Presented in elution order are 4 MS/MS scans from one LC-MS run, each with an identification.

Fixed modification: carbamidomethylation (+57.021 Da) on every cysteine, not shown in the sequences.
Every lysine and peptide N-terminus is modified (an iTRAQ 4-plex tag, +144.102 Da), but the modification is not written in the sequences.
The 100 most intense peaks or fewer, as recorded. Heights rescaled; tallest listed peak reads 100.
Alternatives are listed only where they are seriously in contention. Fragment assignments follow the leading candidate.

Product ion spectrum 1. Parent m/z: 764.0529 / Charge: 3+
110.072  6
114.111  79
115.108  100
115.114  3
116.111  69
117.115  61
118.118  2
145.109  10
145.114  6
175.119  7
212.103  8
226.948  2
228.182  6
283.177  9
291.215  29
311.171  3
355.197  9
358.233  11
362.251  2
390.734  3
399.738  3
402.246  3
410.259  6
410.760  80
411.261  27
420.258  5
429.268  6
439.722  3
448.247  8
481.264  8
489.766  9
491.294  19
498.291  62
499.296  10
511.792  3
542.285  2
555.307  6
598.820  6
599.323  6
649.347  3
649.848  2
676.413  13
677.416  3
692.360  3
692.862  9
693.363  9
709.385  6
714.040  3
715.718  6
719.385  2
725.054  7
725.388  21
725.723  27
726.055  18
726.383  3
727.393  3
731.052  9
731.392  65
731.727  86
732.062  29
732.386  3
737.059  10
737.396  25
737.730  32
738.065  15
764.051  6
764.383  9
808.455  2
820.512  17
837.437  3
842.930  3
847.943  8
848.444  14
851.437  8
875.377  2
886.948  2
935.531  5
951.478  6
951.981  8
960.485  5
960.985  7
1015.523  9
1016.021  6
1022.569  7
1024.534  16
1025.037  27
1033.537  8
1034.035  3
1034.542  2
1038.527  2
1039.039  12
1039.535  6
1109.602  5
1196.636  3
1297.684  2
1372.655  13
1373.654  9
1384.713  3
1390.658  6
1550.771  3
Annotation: y1 +K (291.215), y2 +E (420.258), y3 +A (491.294), y5 +GK (820.512), y5^2+ (410.760), y6 +D (935.531), y7 +S (1022.569), y7^2+ (511.792), y8 +S (1109.602), y8^2+ (555.307), y9 +S (1196.636), y9^2+ (598.820), y10 +T (1297.684), y10^2+ (649.347), y11 +S (1384.713), y11^2+ (692.862), y15^2+ (847.943), b2 +GR (358.233), b3 +A (429.268), y2-18 (402.246), b4-98 (498.291), b7-98 (709.385), b7-98^2+ (355.197), b8-98 (808.455), b9-98^2+ (448.247), b11-98^2+ (542.285), b14-98 (1372.655), b16-98^2+ (851.437), b18-98^2+ (951.478), precursor-98^3+ (731.392), precursor^3+ (764.051), PGG internal (212.103), PGGV internal (311.171), intact tag (145.109), reporter ion (114.111), reporter ion (115.108), reporter ion (115.114), reporter ion (116.111), reporter ion (117.115), reporter ion 13C (118.118), y5^2+ 13C (411.261), b4-98 13C (499.296), y9^2+ 13C (599.323), y10^2+ 13C (649.848), y11^2+ 13C (693.363), precursor-98^3+ 13C (731.727), precursor-98^3+ 13C2 (732.062), precursor^3+ 13C (764.383), y15^2+ 13C (848.444), b18-98^2+ 13C (951.981), b14-98 13C (1373.654)
Call: GRAS[+79.9663]PGGVSTSSSDGKAEK
Chance of being right: 0.99
Modified residues: phosphorylation on S4
Matched intensity: 71%
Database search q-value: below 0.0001
Protein match: Atrophin-1 (Atn1, O35126)
Residues: 31-49

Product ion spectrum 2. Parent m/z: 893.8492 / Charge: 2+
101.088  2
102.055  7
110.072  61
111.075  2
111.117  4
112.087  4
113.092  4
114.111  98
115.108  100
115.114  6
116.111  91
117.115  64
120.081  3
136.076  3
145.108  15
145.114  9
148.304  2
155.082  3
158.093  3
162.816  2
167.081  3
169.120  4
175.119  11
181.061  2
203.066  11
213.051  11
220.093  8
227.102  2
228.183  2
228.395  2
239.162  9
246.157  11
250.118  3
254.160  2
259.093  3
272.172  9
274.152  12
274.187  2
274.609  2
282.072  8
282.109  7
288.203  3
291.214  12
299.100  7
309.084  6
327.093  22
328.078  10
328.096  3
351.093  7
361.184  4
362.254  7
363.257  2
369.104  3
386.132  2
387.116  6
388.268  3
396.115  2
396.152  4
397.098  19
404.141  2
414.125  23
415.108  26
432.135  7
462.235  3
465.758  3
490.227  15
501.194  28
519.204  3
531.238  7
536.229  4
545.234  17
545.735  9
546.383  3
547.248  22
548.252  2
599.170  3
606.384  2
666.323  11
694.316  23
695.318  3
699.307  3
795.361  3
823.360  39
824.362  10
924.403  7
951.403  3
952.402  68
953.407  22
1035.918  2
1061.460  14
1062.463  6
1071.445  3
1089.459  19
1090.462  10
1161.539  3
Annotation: y2 +NS (220.093), y5 +PS[+79.9663]D (599.170), b1 +E (274.152), b2 +S (361.184), b3 +E (490.227), b4 +G (547.248), b5 +F (694.316), b6 +E (823.360), b7 +E (952.402), b8 +H (1089.459), b8^2+ (545.234), y2-17 (203.066), y4-98 (404.141), y5-98 (501.194), b8-18 (1071.445), b8-18^2+ (536.229), a1 (246.157), a3 (462.235), a5 (666.323), a6 (795.361), a7 (924.403), a8 (1061.460), EE internal (259.093), EEH internal (396.152), imm(E) (102.055), imm(H) (110.072), imm(F) (120.081), intact tag (145.108), reporter ion (114.111), reporter ion (115.108), reporter ion (115.114), reporter ion (116.111), reporter ion (117.115), imm(H) 13C (111.075), b8^2+ 13C (545.735), b4 13C (548.252), b5 13C (695.318), b6 13C (824.362), b7 13C (953.407), a8 13C (1062.463), b8 13C (1090.462)
Call: ESEGFEEHVPS[+79.9663]DNS
Chance of being right: 0.99
Modified residues: phosphorylation on S11
Matched intensity: 73%
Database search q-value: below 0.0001
Protein match: Protein yippee-like 5 (Ypel5, P62700)
Residues: 108-121

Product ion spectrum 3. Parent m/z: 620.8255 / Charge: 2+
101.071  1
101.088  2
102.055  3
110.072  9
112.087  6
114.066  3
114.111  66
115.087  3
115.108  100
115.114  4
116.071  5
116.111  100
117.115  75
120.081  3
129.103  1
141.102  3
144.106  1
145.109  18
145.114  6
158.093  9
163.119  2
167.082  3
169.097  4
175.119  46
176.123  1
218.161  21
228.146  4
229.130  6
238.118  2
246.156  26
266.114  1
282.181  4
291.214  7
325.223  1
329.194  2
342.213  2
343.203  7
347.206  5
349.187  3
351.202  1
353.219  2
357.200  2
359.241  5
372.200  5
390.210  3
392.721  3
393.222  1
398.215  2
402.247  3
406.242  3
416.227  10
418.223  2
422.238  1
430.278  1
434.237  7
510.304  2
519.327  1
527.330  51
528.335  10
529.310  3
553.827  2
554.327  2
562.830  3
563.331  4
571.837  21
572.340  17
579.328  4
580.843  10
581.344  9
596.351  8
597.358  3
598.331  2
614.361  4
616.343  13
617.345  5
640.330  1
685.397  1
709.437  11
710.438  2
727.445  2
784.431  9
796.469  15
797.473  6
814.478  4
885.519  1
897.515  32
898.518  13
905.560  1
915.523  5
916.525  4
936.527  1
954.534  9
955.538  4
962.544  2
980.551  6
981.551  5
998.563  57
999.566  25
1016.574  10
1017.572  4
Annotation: y1 +R (175.119), y3 +LA (359.241), y4 +A (430.278), y5 +P (527.330), b1 +T (246.156), b2 +T (347.206), b3 +S (434.237), y1-17 (158.093), y2-18 (228.146), y2-17 (229.130), y3-17 (342.213), y5-17 (510.304), y6-98 (596.351), y7-98 (709.437), y8-98 (796.469), b2-18 (329.194), b3-18 (416.227), b4-18 (529.310), b5-98 (616.343), b7-98 (784.431), b8-98 (897.515), a1 (218.161), a3 (406.242), precursor-98^2+ (571.837), PA-28 internal (141.102), PA internal (169.097), PAL internal (282.181), PALA internal (353.219), imm(R-17) (112.087), intact tag (145.109), reporter ion (114.111), reporter ion (115.108), reporter ion (115.114), reporter ion (116.111), reporter ion (117.115), y1 13C (176.123), y5 13C (528.335), precursor-98^2+ 13C (572.340), y6-98 13C (597.358), b5-98 13C (617.345), y7-98 13C (710.438), y8-98 13C (797.473), b8-98 13C (898.518)
Call: TTSIS[+79.9663]PALAR
Chance of being right: 0.95
Modified residues: phosphorylation on S5
Matched intensity: 73%
Protein match: Traf2 and NCK-interacting protein kinase (Tnik, P83510)
Residues: 647-656

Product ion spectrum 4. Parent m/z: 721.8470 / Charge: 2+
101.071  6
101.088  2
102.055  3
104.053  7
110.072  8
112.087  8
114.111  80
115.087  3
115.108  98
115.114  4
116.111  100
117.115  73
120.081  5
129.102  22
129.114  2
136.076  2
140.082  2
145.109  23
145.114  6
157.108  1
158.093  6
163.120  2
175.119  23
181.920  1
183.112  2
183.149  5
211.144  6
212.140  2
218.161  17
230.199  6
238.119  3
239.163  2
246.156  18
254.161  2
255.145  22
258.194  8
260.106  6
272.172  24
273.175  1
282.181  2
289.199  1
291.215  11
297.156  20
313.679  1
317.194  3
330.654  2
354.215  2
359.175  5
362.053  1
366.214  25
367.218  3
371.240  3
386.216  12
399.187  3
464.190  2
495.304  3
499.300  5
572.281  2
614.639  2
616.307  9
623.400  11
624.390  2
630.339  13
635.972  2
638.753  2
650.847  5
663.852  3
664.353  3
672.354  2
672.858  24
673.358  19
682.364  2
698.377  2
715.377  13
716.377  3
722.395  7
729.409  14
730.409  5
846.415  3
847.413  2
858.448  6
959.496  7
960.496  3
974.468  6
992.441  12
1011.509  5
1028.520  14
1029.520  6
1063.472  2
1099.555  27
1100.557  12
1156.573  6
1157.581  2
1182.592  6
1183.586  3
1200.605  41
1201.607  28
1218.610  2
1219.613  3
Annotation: y1 +R (175.119), y2 +P (272.172), y3 +V (371.240), y4 +Q (499.300), y5 +M (630.339), y6 +V (729.409), y7 +E (858.448), y8 +T (959.496), b1 +T (246.156), b2 +A (317.194), y1-18 (157.108), y1-17 (158.093), y2-18 (254.161), y2-17 (255.145), y3-17 (354.215), y9-98 (1028.520), y10-98 (1099.555), b3-98 (386.216), b5-98 (616.307), b6-98 (715.377), b7-98 (846.415), b8-98 (974.468), a1 (218.161), a2 (289.199), precursor-98^2+ (672.858), MQ internal (260.106), VMQ internal (359.175), imm(Q) (101.071), imm(E) (102.055), imm(M) (104.053), imm(R-17) (112.087), imm(R) (129.114), intact tag (145.109), reporter ion (114.111), reporter ion (115.108), reporter ion (115.114), reporter ion (116.111), reporter ion (117.115), y2 13C (273.175), precursor-98^2+ 13C (673.358), b6-98 13C (716.377), y6 13C (730.409), b7-98 13C (847.413), y8 13C (960.496), y9-98 13C (1029.520), y10-98 13C (1100.557)
Call: TAS[+79.9663]TEVMQVPR
Chance of being right: 0.99
Modified residues: phosphorylation on S3
Matched intensity: 70%
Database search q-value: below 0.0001
Protein match: Armadillo repeat-containing X-linked protein 2 (Armcx2, Q6A058)
Residues: 351-361

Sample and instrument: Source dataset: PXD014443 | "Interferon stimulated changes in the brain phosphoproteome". Origin (species): Mus musculus. Conditions of this sample: material: primary astrocytes; extract: singly phosphorylated peptides; fraction: 2. Proteins were cut into peptides with trypsin. Instrument of acquisition: Q Exactive.